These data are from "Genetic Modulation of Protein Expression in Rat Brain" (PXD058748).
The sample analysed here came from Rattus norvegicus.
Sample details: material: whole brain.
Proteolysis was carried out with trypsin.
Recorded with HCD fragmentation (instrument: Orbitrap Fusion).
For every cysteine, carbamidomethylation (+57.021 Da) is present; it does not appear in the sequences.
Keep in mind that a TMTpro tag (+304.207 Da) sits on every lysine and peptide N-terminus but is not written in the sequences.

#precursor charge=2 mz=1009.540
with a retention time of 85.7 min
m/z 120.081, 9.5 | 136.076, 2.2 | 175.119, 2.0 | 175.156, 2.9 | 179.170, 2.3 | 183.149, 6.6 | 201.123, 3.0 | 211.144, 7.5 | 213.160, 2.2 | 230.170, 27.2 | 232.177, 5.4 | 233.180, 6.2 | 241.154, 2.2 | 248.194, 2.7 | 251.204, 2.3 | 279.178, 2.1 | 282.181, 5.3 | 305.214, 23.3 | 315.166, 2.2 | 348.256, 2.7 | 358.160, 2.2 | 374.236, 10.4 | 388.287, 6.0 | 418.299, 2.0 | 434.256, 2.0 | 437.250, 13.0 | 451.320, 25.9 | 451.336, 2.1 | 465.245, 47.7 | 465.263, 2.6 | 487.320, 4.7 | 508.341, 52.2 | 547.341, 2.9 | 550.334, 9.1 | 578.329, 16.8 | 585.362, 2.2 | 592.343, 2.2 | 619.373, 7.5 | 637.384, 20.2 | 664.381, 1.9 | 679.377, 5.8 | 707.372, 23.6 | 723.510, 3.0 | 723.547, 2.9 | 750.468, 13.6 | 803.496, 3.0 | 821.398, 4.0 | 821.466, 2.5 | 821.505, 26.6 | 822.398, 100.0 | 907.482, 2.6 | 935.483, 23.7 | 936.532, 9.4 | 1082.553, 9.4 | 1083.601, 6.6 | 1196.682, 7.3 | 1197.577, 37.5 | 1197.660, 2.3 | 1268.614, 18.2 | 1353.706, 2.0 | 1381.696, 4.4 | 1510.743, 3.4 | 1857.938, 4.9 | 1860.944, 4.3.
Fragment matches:
mz,ion
120.081,imm F
305.214,cleaved tag
358.160,int LED
437.250,a1
451.320,y1
465.245,b1
508.341,y2
550.334,a2
578.329,b2
619.373,y3-H2O
637.384,y3
679.377,a3
707.372,b3
750.468,y4
803.496,y5-H2O
821.505,y5
822.398,b4
907.482,a5
935.483,b5
936.532,y6
1082.553,b6
1083.601,y7
1196.682,y8
1197.577,b7
1268.614,b8
1353.706,a9
1381.696,b9
1510.743,b10
Ranked matches:
  CLEDIFDALEGK - 99%
Calculated mass: 2017.0687 Da
Matched intensity: 78%
Cleavages seen: 11 of 11
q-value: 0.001
Protein: Carnitine O-palmitoyltransferase 2, mitochondrial (Cpt2, P18886)
Precursor neutral mass: 2017.065 Da
Order not fixed by the main ion series: none